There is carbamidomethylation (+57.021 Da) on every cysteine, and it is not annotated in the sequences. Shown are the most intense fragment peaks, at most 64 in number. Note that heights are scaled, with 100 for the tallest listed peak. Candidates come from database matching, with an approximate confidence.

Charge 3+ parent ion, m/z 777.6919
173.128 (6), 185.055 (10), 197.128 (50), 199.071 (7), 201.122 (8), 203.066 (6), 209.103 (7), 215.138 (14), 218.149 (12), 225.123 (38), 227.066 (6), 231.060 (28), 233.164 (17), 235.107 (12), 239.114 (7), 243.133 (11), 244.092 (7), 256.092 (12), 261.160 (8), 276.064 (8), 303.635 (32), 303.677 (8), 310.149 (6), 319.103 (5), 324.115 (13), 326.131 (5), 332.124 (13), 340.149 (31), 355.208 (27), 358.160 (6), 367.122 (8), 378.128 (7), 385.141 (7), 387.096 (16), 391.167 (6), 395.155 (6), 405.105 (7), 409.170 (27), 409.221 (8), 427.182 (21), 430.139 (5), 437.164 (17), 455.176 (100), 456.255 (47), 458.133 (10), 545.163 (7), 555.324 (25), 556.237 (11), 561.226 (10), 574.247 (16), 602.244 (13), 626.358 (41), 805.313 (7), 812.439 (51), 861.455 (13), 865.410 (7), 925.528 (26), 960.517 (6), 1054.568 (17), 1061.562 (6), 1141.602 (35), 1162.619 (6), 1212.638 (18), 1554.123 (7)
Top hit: (pyro)-QLDDFLEDCASELWAVTHAK (0.99)
Modified residues: cyclisation to pyroglutamate on the N-terminus
Formula: C103H151N25O35S
Theoretical neutral mass: 2330.0525 Da
Share of listed intensity explained: 73%
Species: Homo sapiens
Peak assignments:
173.128 6 none
185.055 10 none
197.128 50 a2
199.071 7 none
201.122 8 y2-NH3
203.066 6 DD-CO internal
209.103 7 HA internal
215.138 14 LE-CO internal
218.149 12 y2
225.123 38 b2
227.066 6 none
231.060 28 DD internal
233.164 17 FL-CO internal
235.107 12 none
239.114 7 TH internal
243.133 11 LE internal
244.092 7 none
256.092 12 none
261.160 8 FL internal
276.064 8 DC internal
303.635 32 none
303.677 8 none
310.149 6 THA internal
319.103 5 none
324.115 13 none
326.131 5 none
332.124 13 none
340.149 31 b3
355.208 27 y3
358.160 6 LED internal
367.122 8 none
378.128 7 DDF internal
385.141 7 none
387.096 16 EDC-H2O internal
391.167 6 none
395.155 6 none
405.105 7 EDC internal
409.170 27 none
409.221 8 AVTH internal
427.182 21 a4
430.139 5 none
437.164 17 b4-H2O
455.176 100 b4
456.255 47 y4
458.133 10 none
545.163 7 none
555.324 25 y5
556.237 11 none
561.226 10 none
574.247 16 a5
602.244 13 b5
626.358 41 y6
805.313 7 none
812.439 51 y7
861.455 13 none
865.410 7 y15^2+
925.528 26 y8
960.517 6 none
1054.568 17 y9
1061.562 6 none
1141.602 35 y10
1162.619 6 none
1212.638 18 y11
1554.123 7 none

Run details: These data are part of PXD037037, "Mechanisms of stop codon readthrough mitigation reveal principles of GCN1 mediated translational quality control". Species listed for the study: Caenorhabditis elegans and Homo sapiens. The peptides come from proteins digested with trypsin. Fragmentation was carried out by HCD, with Q Exactive HF as the instrument.